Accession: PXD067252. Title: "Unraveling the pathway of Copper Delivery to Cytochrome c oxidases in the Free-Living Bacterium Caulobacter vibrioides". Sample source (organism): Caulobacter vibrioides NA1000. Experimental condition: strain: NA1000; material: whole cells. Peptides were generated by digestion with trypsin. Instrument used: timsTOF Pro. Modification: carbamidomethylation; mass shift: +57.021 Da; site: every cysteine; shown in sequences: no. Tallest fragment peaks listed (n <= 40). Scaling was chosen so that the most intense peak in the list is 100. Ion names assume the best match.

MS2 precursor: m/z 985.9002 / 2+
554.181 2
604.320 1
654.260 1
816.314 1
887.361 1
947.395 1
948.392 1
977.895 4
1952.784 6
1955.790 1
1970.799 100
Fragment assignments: 947.395 y(8), 554.181 b(5), 816.314 b(7), 887.361 b(8), 1970.799 prec, 948.392 y(8) iso1
First choice: DHDDAVYAHPDEDETNK (confidence 90%)
Modified residues: none
Calculated mass: 1969.7926 Da
Precursor mass error: -3.4 ppm
Intensity explained: 89%
Cleavages seen: 4 of 16
Taxon: Caulobacter vibrioides
Measured neutral mass: 1969.786 Da
Order not shown by the fragments: D1-A5, V6-Y7, P10-K17